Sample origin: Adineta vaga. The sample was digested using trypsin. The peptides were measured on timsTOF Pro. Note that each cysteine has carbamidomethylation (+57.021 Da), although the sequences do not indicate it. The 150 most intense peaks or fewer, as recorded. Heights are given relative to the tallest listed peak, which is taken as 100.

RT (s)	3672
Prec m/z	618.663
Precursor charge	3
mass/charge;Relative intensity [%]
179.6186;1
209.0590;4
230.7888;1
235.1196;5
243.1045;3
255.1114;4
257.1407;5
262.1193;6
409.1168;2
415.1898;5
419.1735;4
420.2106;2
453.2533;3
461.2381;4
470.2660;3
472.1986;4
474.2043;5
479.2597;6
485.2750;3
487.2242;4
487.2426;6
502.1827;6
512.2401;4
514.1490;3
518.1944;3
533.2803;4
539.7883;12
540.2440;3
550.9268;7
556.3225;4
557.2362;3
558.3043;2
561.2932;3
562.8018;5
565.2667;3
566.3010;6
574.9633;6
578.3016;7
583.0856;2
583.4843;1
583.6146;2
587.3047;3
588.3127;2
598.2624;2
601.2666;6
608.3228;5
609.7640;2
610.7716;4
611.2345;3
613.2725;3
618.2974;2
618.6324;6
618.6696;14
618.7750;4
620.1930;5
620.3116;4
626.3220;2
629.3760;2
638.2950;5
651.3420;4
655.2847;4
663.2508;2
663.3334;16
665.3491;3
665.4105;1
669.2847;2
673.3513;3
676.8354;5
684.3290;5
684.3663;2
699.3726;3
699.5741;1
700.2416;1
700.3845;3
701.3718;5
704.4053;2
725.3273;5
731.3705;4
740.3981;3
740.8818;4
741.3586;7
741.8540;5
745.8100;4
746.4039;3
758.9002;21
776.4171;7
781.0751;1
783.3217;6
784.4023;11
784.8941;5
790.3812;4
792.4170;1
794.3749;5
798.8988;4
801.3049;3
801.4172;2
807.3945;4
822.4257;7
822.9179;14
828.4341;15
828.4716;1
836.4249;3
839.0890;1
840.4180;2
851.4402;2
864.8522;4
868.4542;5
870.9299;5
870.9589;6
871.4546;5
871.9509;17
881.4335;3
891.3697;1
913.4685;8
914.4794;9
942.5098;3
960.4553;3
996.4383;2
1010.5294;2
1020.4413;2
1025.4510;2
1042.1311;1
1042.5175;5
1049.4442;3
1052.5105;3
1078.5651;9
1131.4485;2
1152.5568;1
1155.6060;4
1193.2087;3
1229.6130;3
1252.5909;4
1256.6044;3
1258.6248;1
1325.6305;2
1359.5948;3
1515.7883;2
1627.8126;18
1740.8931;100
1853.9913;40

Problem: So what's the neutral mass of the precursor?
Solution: 1852.967 Da [(m/z − 1.00728) × 3].

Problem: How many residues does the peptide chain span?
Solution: Length: 16 residues.

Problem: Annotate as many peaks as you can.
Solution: 453.2533 (b4), 479.2597 (VLEH internal), 539.7883 (b9++), 578.3016 (y10++), 663.3334 (y6), 699.3726 (b6), 701.3718 (y12++), 740.8818 (b13++), 776.4171 (y7), 822.4257 (y14++), 870.9589 (y15++), 871.4546 (y15++ iso1), 913.4685 (y8), 914.4794 (y8 iso1), 1042.5175 (y9), 1078.5651 (b9), 1155.6060 (y10), 1515.7883 (y13), 1740.8931 (y15)

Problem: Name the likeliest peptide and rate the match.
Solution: IPQNFVLEHLSSDNLK [99%]

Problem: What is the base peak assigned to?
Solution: Peak at m/z 1740.8931, assigned y15: the last 15 residues (PQNFVLEHLSSDNLK), charge 1+.

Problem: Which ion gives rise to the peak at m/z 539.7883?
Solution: m/z: 539.7883 | Ion: b9++ | Description: the first 9 residues (IPQNFVLEH), charge 2+

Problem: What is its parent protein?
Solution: RBR-type E3 ubiquitin transferase (EDS130_LOCUS20969, A0A814QGR0, Adineta ricciae), residues 763 to 778 (not unique: other genes encoding it, 1).

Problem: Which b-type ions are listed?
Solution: b4, b6, b9 and b13.